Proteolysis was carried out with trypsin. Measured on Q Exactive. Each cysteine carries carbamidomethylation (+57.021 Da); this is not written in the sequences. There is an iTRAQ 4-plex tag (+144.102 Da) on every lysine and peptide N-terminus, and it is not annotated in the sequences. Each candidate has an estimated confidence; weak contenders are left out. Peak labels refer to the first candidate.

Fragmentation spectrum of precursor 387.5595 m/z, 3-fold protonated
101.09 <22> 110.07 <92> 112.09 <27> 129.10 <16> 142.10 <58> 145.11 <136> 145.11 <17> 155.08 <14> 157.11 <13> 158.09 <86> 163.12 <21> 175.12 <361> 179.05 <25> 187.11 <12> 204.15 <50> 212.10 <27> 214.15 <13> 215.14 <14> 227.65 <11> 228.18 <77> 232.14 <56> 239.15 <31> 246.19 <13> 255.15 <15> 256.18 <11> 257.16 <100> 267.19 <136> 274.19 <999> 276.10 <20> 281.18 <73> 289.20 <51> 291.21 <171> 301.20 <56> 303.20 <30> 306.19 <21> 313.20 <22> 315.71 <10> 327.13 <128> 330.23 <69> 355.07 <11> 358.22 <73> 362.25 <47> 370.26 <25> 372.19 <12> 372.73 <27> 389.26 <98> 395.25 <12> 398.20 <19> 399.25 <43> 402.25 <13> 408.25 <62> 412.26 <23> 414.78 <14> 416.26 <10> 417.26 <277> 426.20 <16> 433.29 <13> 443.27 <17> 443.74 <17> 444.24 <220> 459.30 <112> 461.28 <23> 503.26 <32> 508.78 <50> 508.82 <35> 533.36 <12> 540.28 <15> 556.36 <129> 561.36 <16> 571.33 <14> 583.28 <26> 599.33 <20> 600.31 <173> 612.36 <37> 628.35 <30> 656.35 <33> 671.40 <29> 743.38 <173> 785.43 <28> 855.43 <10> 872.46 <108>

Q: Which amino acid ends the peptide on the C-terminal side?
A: Arginine, R.

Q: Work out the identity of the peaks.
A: 112.09 [Imm-R-NH3]; 145.11 [tag ion]; 155.08 [int. PG]; 157.11 [y1-H2O]; 158.09 [y1-NH3]; 175.12 [y1]; 204.15 [a1]; 212.10 [int. PGG]; 232.14 [b1]; 256.18 [y2-H2O]; 257.16 [y2-NH3]; 274.19 [y2]; 281.18 [b3²⁺]; 327.13 [int. PGGD]; 330.23 [int. GK]; 358.22 [b5²⁺]; 370.26 [int. KP]; 372.19 [y3-NH3]; 426.20 [int. PGGDV]; 444.24 [b7²⁺]; 503.26 [y5]; 533.36 [a3]; 561.36 [b3]; 583.28 [y6-NH3]; 600.31 [y6]

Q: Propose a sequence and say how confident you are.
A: SGKPGGDVR - 0.99

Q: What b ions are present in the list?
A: b1, b3, b5 and b7.

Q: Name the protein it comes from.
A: Succinyl-CoA:3-ketoacid coenzyme A transferase 1, mitochondrial (Oxct1, Q9D0K2), residues 294 to 302.